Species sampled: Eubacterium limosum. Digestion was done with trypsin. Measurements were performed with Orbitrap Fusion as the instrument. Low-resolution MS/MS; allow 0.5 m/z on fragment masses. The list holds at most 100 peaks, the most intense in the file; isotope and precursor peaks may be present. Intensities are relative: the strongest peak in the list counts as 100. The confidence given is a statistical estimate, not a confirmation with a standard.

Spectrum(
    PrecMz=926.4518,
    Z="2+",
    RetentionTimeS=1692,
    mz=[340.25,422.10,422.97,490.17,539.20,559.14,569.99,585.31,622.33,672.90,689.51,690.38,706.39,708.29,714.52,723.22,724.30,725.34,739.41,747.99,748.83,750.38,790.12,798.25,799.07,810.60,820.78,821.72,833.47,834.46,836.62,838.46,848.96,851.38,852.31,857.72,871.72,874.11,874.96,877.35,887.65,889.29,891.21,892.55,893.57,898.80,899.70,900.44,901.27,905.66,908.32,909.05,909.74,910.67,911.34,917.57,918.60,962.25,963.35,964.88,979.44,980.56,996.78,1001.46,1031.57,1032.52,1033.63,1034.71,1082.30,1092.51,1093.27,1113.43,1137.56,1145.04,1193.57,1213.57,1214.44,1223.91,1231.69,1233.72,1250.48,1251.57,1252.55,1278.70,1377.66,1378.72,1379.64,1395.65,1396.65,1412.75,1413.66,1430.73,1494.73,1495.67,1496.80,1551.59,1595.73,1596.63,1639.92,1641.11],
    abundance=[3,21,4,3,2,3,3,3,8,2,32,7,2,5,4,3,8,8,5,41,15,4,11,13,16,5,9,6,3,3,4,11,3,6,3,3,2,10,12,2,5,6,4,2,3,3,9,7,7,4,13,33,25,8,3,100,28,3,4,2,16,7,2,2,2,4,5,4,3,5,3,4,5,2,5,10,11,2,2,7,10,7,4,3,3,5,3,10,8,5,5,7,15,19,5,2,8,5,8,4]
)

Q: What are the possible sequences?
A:
* QQTPFGTIQQTTVC[Carbamidomethyl]DK, 99%

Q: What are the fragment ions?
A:
y3 422.10
y5 622.33
y6 723.22
y7 851.38
y8 979.44
y9 1092.51
y10 1193.57
y11 1250.48
y13 1494.73
y13^2 747.99
y14 1595.73
y14^2 798.25
b9 1001.46
b13 1430.73
b3-H2O 340.25
b5-NH3 585.31
b11-NH3 1213.57
b13-H2O 1412.75
precursor-H2O^2 917.57
y3 M+1 422.97
y7 M+1 852.31
y8 M+1 980.56
y11 M+1 1251.57
y14 M+1 1596.63